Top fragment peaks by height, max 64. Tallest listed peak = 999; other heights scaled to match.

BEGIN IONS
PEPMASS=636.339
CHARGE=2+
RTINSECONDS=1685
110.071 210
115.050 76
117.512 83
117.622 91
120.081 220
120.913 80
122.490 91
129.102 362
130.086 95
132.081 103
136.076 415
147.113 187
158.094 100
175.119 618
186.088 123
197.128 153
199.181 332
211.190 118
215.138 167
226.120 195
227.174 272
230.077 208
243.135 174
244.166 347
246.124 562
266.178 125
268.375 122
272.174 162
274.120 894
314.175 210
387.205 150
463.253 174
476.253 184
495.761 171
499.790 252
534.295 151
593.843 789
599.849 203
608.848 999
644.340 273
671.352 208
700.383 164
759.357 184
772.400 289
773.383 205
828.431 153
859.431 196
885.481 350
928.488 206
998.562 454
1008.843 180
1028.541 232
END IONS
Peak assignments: y1 +K at 147.113, y4 +TQS at 463.253, y5 +A at 534.295, y6 +H at 671.352, y7 +T at 772.400, y8 +L at 885.481, y9 +I at 998.562, y9(2+) at 499.790, b2 +SW at 274.120, b3 +I at 387.205, y1-H2O at 129.102, y1-NH3 at 130.086, a2 at 246.124, immonium H at 110.071
Putative IDs:
1. SWILTHATQSK, confident, 99%
Mods: none
Formula: C57H90N16O17
Matched intensity: 33%
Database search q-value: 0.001
Protein: Ribosomal protein (mRpL36, Q9I7Q9)
Protein positions: 114-124
Taxon: Drosophila melanogaster
Precursor neutral mass: 1270.663 Da

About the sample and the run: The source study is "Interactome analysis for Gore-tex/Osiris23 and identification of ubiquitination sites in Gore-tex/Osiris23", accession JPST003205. The sample was obtained from Drosophila melanogaster. The study asks how the ER protein Gore-tex/Osiris23 (Gox) drives nanopore formation in Drosophila olfactory hair cuticle through ER-phagy and endocytosis. Affinity purification mass spectrometry of tagged Gox expressed in S2 cells was used to find interacting proteins, and a PTM analysis mapped Gox ubiquitination sites. The sample: strain: Schneider 2 (S2) cells; material: cultured cells; medium: Sf-900II serum-free medium. The digestion used trypsin.